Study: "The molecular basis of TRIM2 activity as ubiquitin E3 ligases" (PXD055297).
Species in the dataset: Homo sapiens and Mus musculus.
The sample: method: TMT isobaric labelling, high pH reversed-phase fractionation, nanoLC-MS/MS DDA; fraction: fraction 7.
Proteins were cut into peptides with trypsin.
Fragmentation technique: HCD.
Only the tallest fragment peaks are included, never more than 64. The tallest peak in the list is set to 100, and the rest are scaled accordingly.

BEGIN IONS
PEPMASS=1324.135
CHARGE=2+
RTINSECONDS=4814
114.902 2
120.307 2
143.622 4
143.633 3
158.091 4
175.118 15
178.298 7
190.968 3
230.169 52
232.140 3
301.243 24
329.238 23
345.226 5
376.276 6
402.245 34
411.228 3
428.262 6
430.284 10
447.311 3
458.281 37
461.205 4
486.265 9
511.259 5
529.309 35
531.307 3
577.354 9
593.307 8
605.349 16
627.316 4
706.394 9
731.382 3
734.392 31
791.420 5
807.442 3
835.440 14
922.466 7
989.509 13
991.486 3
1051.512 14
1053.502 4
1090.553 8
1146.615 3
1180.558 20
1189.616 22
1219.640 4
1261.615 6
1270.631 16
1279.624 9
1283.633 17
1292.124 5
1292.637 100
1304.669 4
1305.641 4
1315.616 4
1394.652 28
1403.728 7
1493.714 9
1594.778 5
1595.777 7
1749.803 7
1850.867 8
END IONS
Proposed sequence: [TMT6plex]-VEFETSEEVDVTPTFDTM[Oxidation]GLR, probability 99%
Bonds covered: 15 of 20 | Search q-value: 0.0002 | Observed mass: 2646.255 Da
What each peak is: whole tag = 230.169, b(2) = 458.281, y(5)-CH4SO = 529.309, b(4) = 734.392, b(10) = 1394.652, a(1) = 301.243, b(1) = 329.238, y(11)-CH4SO = 1189.616, b(8) = 1180.558, b(3) = 605.349, y(1) = 175.118, b(5) = 835.440, b(7) = 1051.512, y(9)-CH4SO = 989.509, a(2) = 430.284, b(9) = 1279.624, a(4) = 706.394, a(3) = 577.354, b(11) = 1493.714, y(10)-CH4SO = 1090.553, y(5) = 593.307, b(6) = 922.466, b(12) M+1 = 1595.777, b(9)-H2O = 1261.615, y(4)-CH4SO = 428.262, b(12) = 1594.778, y(3) = 345.226, y(9) = 1053.502, parent-NH3++ = 1315.616, y(1)-NH3 = 158.091, internal-PTFD = 461.205, y(11)++ = 627.316, a(5) = 807.442